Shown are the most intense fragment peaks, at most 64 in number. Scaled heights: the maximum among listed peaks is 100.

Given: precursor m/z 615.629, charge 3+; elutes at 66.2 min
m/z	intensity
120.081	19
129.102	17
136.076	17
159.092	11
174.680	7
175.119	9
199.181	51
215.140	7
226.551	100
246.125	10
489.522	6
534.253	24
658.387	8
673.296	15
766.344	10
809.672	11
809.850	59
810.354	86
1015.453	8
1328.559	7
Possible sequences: {"LISWYDNEWGYSRR": "strong, 90%"}
Mods: none; Elemental formula: C85H117N23O24; From protein: Glyceraldehyde-3-phosphate dehydrogenase (FOMPIDRAFT_1024445, S8FB90); Order not shown by the fragments: Y5-D6, N7-R13
Ion assignments: Imm-Y 136.076, Imm-W 159.092, y1 175.119, a2 199.181, y8++ 534.253, y10++ 673.296, y11++ 766.344, y12++ 809.850, y12++ iso1 810.354, y10-NH3 1328.559

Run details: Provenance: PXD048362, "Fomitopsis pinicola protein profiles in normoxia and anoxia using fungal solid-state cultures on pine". The sample was sourced from Fomitopsis pinicola. Cleavage enzyme: trypsin. Acquired on Orbitrap Exploris 480.